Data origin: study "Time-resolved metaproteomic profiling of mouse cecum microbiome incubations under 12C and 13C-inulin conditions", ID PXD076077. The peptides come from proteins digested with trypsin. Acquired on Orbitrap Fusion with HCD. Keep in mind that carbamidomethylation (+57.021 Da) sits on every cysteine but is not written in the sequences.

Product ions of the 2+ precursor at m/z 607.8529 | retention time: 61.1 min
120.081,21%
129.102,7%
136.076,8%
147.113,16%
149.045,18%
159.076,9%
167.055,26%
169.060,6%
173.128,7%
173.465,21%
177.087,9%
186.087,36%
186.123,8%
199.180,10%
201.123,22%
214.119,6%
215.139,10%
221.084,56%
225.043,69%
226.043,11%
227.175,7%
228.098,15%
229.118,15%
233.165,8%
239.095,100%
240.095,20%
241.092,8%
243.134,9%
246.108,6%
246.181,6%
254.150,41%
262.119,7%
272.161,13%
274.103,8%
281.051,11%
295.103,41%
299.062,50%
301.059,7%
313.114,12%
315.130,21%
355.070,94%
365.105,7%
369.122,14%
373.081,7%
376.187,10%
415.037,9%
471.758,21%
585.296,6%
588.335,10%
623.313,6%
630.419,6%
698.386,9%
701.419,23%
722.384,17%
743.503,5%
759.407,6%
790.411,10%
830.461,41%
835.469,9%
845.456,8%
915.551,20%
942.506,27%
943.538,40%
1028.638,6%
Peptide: ASILELNDLVK
Estimated confidence: confident
PTMs: none
Elemental formula: C54H95N13O18
Calculated mass: 1213.6918 Da
Intensity explained: 17%
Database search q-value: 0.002
Observed mass: 1213.691 Da
Specificity: one end was not made by the enzyme
Stretches of unproven order: A1-S2, N7-L9
Fragment assignments: {"129.102": "y1-18", "147.113": "y1", "159.076": "b2", "246.181": "y2", "254.150": "b3-18", "272.161": "b3", "588.335": "y5", "701.419": "y6", "830.461": "y7", "943.538": "y8"}